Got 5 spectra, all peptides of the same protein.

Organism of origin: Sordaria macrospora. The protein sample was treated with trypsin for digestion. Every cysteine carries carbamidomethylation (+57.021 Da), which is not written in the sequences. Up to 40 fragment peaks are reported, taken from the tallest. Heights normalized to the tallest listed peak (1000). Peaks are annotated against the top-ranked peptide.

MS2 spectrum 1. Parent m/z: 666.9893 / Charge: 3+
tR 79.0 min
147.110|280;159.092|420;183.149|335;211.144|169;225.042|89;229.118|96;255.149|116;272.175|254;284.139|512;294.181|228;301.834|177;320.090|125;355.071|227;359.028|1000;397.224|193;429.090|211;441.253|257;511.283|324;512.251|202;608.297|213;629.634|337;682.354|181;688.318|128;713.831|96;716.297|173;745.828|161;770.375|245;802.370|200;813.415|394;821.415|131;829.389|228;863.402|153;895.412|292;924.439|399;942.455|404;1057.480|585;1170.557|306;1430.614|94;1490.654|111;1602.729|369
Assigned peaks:
y1 +K 147.110
y2 +F 294.181
y3 +F 441.253
y6 +DEK 813.415
y7 +E 942.455
y8 +D 1057.480
y9 +L 1170.557
y13 1602.729
b2 +LP 211.144
b3 +W 397.224
b6 +LDG 682.354
b7 +M(ox) 829.389
b12 1430.614
y7-18 924.439
a2 183.149
internal-LD 229.118
internal-PW 284.139
internal-DGM(ox) 320.090
internal-PWLD 512.251
imm(W) 159.092
Suggested sequence: LPWLDGM(ox)LDEDEKFFK [good]

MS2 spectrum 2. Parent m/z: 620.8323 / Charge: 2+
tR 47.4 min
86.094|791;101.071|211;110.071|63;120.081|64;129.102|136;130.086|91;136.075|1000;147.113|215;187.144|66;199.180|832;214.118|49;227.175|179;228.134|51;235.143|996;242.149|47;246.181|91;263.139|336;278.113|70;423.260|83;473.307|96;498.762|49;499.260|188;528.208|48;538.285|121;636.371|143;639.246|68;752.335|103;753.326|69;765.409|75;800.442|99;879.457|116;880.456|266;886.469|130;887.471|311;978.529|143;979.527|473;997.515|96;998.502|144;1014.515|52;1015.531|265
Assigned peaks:
y1 +K 147.113
y3 +YL 423.260
y4 +D 538.285
y6 +NI 765.409
y7 +N 879.457
y8 +V 978.529
b2 +YV 263.139
y1-18 129.102
y1-17 130.086
a2 235.143
internal-VN 214.118
internal-NI 228.134
imm(L/I) 86.094
imm(Y) 136.075
Suggested sequence: YVVNNIDYLK [firm]

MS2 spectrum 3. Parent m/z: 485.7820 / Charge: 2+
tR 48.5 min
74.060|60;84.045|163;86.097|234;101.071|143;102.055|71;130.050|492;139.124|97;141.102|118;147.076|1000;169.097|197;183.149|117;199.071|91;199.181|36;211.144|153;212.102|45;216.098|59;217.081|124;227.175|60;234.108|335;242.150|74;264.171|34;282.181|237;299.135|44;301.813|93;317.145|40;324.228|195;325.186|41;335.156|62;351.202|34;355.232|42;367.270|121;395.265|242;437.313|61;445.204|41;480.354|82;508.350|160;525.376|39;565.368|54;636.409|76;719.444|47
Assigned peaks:
y1 +Q 147.076
y2 +S 234.108
y3 +T 335.156
b2 +AP 169.097
b3 +I 282.181
b4 +I 395.265
b5 +L 508.350
b6 +Q 636.409
y1-17 130.050
y2-18 216.098
y2-17 217.081
y3-18 317.145
y4-18 445.204
b3-18 264.171
b7-18 719.444
a2 141.102
a4 367.270
a5 480.354
internal-PI-28 183.149
internal-II-28 199.181
internal-PI 211.144
internal-II 227.175
internal-LQ 242.150
internal-PII 324.228
internal-ILQ 355.232
internal-PIIL 437.313
internal-PIILQ 565.368
imm(T) 74.060
imm(Q-17) 84.045
imm(L/I) 86.097
imm(Q) 101.071
Suggested sequence: APIILQTSQ [firm]

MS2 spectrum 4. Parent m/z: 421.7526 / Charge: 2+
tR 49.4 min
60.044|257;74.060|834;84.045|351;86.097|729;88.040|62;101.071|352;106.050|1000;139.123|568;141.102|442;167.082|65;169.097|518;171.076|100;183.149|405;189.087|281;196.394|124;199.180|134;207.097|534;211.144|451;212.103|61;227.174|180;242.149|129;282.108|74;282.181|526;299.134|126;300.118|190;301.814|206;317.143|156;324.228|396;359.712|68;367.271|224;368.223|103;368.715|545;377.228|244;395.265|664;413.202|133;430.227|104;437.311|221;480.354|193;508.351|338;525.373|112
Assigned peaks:
y1 +S 106.050
y2 +T 207.097
b2 +AP 169.097
b3 +I 282.181
b4 +I 395.265
b5 +L 508.351
y1-18 88.040
y2-18 189.087
y3-18 317.143
y4-18 430.227
a2 141.102
a4 367.271
a5 480.354
internal-PI-28 183.149
internal-II-28 199.180
internal-PI 211.144
internal-II 227.174
internal-LQ 242.149
internal-PII 324.228
internal-PIIL 437.311
imm(S) 60.044
imm(T) 74.060
imm(Q-17) 84.045
imm(L/I) 86.097
imm(Q) 101.071
Suggested sequence: APIILQTS [firm]

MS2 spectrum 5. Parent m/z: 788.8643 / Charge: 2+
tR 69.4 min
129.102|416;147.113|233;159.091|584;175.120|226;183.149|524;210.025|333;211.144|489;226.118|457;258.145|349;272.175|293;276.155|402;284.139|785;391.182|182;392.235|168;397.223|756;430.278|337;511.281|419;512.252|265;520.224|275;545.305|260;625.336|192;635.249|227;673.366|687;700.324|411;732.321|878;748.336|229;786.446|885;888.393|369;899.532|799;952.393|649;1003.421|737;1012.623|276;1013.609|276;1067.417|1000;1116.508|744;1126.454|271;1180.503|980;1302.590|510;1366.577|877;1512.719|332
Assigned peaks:
y1 +K 147.113
y2 +E 276.155
y3 +D 391.182
y4 +E 520.224
y5 +D 635.249
y6 +L 748.336
y8 +GM(ox) 952.393
y9 +D 1067.417
y10 +L 1180.503
y11 +W 1366.577
y12(2+) +P 732.321
b2 +LP 211.144
b3 +W 397.223
b5 +LD 625.336
y1-18 129.102
y2-18 258.145
y8-64 888.393
y9-64 1003.421
y10-64 1116.508
y11-64 1302.590
y12-64(2+) 700.324
a2 183.149
internal-PW 284.139
internal-PWLD 512.252
imm(W) 159.091
Suggested sequence: LPWLDGM(ox)LDEDEK [firm]

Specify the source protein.
Fructose-bisphosphate aldolase (SMACR_08213, A0A8S8ZDL3).

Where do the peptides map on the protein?
APIILQTS (56-63), APIILQTSQ (56-64), LPWLDGMLDEDEK (119-131), LPWLDGMLDEDEKFFK (119-134), YVVNNIDYLK (306-315).

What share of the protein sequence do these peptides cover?
35 out of 362 residues (10%).